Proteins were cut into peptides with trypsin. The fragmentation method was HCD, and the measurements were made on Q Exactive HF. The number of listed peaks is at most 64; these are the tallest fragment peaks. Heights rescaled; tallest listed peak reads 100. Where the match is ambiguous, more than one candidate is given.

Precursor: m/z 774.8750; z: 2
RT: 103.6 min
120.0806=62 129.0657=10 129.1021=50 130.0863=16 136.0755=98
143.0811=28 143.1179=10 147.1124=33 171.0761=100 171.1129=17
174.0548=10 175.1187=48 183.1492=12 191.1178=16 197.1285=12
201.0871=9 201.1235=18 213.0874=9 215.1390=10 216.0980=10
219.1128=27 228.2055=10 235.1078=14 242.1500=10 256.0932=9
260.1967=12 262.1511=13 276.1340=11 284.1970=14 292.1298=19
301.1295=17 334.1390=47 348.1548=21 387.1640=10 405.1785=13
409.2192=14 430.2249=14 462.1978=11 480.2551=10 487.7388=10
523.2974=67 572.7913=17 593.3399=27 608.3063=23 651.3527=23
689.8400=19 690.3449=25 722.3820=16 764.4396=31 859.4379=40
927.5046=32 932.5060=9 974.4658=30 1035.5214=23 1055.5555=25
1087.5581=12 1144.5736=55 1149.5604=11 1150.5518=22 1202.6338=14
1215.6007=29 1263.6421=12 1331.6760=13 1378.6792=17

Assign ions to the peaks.
175.1187: y1+ +R | 262.1511: y2+ +S | 409.2192: y3+ +F | 480.2551: y4+ +A | 593.3399: y5+ +L | 722.3820: y6+ +E | 859.4379: y7+ +H | 430.2249: y7++ | 974.4658: y8+ +D | 487.7388: y8++ | 1087.5581: y9+ +L | 1144.5736: y10+ +G | 572.7913: y10++ | 1215.6007: y11+ +A | 608.3063: y11++ | 1378.6792: y12+ +Y | 689.8400: y12++ | 171.0761: b1+ +(ac)-Q | 334.1390: b2+ +Y | 405.1785: b3+ +A | 462.1978: b4+ +G | 387.1640: b3-H2O+ | 143.0811: a1+ | 129.0657: int. AG | 143.1179: int. GL-CO | 171.1129: int. GL | 191.1178: int. AF-CO | 219.1128: int. AF | 235.1078: int. YA | 242.1500: int. AGL | 292.1298: int. YAG | 120.0806: imm(F) | 136.0755: imm(Y) | 690.3449: y12++ iso1

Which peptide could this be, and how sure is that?
(ac)-QYAGLDHELAFSR
ID confidence: strong
Not ruled out: none found